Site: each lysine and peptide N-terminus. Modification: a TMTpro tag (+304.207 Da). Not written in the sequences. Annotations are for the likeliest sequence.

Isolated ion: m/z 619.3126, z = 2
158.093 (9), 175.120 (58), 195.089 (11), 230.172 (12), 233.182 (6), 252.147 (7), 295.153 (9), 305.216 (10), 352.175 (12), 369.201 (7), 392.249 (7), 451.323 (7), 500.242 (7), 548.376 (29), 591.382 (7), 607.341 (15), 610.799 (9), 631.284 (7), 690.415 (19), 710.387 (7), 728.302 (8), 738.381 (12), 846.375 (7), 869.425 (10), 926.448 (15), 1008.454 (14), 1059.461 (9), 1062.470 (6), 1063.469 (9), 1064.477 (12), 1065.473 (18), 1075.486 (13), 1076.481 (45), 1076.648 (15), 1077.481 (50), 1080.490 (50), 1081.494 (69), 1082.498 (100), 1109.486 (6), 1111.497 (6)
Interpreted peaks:
y1: 175.12
y3: 369.20
y4: 500.24
y5: 631.28
y7: 846.38
b1: 392.25
b3: 607.34
b4: 738.38
b5: 869.43
b6: 926.45
y1-NH3: 158.09
y2-NH3: 295.15
y3-NH3: 352.18
y6-NH3: 728.30
a4: 710.39
p-NH3^2+: 610.80
whole tag: 305.22
Sequence: STNMMGHR
Confidence in the match: almost certain
Modifications: only the fixed ones; Chemical formula: C43[13C]7H85N15[15N]2O15S2; Cleavages seen: 6 of 7; Measured neutral mass: 1236.611 Da; Residues whose order the peaks leave open: T2-N3

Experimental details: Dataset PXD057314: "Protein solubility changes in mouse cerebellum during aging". Source species: Mus musculus. Conditions of this sample: run type: fraction series; material: cerebellum; fraction: 64. Proteolysis: trypsin. Instrument: Orbitrap Exploris 480 (fragmentation by HCD).